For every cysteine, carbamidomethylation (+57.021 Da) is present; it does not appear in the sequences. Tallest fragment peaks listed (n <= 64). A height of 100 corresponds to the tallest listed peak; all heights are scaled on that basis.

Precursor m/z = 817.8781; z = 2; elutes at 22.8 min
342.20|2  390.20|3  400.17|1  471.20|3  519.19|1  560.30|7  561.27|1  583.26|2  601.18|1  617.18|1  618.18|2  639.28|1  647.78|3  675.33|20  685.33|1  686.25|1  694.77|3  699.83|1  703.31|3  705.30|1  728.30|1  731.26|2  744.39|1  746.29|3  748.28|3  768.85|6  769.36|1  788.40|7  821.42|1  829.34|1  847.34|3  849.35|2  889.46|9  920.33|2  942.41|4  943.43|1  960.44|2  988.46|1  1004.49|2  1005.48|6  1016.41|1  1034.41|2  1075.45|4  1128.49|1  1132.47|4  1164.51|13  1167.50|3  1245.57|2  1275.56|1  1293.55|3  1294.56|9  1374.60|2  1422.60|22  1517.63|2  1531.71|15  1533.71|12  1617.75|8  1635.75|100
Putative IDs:
  VIEECDTIDGIQDK: 99%
Mods: only the fixed ones
Elemental formula: C67H111N17O28S
Calculated mass: 1633.7505 Da
Error: -5.4 ppm
Matched intensity: 35%
Bonds covered: 10 of 13
Protein match: Carboxylic ester hydrolase (PDIGIT_LOCUS9791, A0A9W4UKR8)
Annotated peaks: b3 = 342.20, y3 = 390.20, y5 = 560.30, y6 = 675.33, b6-18 = 728.30, b6 = 746.29, y7 = 788.40, b7-18 = 829.34, b7 = 847.34, y8 = 889.46, b8-18 = 942.41, b8 = 960.44, y9 = 1004.49, b9 = 1075.45, b10 = 1132.47, y10 = 1164.51, b11 = 1245.57, y11 = 1293.55, y12 = 1422.60

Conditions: The sample under study is from Periconia digitata. Sample conditions: strain: Y3 (CNCM I-4278); material: mycelium. Proteolysis: trypsin. MS used: timsTOF Pro.